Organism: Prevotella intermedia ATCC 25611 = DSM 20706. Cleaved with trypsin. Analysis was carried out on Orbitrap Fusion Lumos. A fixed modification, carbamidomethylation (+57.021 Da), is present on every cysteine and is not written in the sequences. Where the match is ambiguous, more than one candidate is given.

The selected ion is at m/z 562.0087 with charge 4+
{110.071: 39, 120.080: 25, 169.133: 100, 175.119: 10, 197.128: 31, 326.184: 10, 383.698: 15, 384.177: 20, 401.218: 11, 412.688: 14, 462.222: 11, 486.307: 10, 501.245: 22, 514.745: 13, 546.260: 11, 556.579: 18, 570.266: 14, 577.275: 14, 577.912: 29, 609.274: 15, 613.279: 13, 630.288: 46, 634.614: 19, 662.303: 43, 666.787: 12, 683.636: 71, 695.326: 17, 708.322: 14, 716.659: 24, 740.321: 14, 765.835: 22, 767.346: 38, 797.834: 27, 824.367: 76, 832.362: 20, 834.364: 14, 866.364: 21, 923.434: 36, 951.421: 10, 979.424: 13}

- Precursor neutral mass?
  Take the m/z, subtract 1.00728, multiply what remains by 4, and you get 2244.006 Da.

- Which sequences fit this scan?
  PVFGLHDFDFM(ox)VGHEYYR (high)

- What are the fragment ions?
  y(1)	175.12
y(3)	501.25
y(4)	630.29
y(5)	767.35
y(5)^2	384.18
y(6)	824.37
y(6)^2	412.69
y(7)	923.43
y(7)^2	462.22
y(9)^2	609.27
y(10)^2	666.79
y(11)^2	740.32
y(12)^2	797.83
y(13)^2	866.36
y(13)^3	577.91
y(15)^2	951.42
y(15)^3	634.61
y(16)^3	683.64
y(17)^3	716.66
b(2)	197.13
b(4)	401.22
b(6)^2	326.18
b(7)^2	383.70
b(9)^2	514.75
y(9)-CH4SO^2	577.28
y(11)-CH4SO^2	708.32
y(12)-CH4SO^2	765.84
y(13)-CH4SO^2	834.36
a(2)	169.13
imm H	110.07
imm F	120.08

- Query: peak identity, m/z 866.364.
  Assignment for m/z 866.364: y(13)^2, i.e. the last 13 residues (HDFDFMVGHEYYR), charge 2+.

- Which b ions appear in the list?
  b2, b4, b6, b7 and b9.

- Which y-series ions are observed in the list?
  y1, y3, y4, y5, y6, y7, y9, y10, y11, y12, y13, y15, y16 and y17.